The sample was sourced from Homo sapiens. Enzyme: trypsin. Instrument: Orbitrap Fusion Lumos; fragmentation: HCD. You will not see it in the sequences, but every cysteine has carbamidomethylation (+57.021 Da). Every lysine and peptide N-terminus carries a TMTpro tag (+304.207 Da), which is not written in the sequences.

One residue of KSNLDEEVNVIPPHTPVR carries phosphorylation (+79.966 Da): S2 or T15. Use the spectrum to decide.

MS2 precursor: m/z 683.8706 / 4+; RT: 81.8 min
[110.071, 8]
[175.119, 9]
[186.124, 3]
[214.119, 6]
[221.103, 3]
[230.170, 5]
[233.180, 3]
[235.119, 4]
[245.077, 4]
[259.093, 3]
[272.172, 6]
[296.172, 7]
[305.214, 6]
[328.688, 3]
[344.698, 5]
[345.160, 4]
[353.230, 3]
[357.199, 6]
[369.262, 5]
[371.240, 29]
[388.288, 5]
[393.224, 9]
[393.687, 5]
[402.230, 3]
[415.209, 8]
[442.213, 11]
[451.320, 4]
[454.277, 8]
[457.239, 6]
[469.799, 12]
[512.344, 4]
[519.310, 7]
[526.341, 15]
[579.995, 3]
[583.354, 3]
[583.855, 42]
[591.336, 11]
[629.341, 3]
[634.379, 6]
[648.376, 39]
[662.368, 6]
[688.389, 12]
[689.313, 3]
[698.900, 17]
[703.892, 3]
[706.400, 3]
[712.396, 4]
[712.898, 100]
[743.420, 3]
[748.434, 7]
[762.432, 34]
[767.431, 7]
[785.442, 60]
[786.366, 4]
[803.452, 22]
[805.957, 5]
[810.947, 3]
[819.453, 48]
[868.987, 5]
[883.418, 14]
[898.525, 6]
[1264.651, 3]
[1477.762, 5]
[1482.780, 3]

With the modification at T15, the peptide reads KSNLDEEVNVIPPHT[Phospho]PVR. When tested against b5 2+ at 583.855, b7 2+ at 712.898 and b9 2+ at 819.453, the placement at T15 holds and the placement at S2 does not.

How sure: 99%
Ion assignments: y1 175.12, y3 371.24, y3 2+ 186.12, y5 689.31, y5 2+ 345.16, y6 786.37, y6 2+ 393.69, y7 883.42, y7 2+ 442.21, b1 2+ 369.26, b3 2+ 469.80, b4 2+ 526.34, b5 2+ 583.86, b6 2+ 648.38, b7 2+ 712.90, b8 2+ 762.43, b9 2+ 819.45, b10 2+ 868.99, y3-H2O 353.23, y4-H3PO4 454.28, y5-H3PO4 591.34, y5-H3PO4 2+ 296.17, y6-H3PO4 688.39, y6-H3PO4 2+ 344.70, y7-H3PO4 785.44, y7-H3PO4 2+ 393.22, y8-H3PO4 898.53, b7-H2O 2+ 703.89, b9-NH3 2+ 810.95, int(VN) 214.12, int(PH) 235.12, int(DE) 245.08, int(EE) 259.09, imm. H 110.07, whole tag 305.21